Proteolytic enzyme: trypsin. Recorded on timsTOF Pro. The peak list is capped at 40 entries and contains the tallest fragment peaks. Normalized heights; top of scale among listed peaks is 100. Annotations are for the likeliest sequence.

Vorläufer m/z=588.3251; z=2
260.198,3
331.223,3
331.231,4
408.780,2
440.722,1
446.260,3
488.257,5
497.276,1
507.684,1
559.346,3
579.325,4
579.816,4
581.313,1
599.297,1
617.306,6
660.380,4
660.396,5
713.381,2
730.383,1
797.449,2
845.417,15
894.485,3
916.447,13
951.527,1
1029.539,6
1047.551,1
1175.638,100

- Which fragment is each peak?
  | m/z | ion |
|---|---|
| 260.20 | y2 |
| 331.23 | y3 |
| 446.26 | y4 |
| 559.35 | y5 |
| 660.40 | y6 |
| 797.45 | y7 |
| 951.53 | y9 |
| 617.31 | b6 |
| 730.38 | b7 |
| 845.42 | b8 |
| 916.45 | b9 |
| 1029.54 | b10 |
| 599.30 | b6-18 |
| 579.33 | precursor-18^2 |
| 579.82 | precursor-17^2 |
| 1175.64 | precursor |

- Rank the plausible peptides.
  * (-17.03)-QLGPHTLDALK 99%

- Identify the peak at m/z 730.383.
  The ion b7 gives the peak at m/z 730.383; it corresponds to the first 7 residues (QLGPHTL), charge 1+.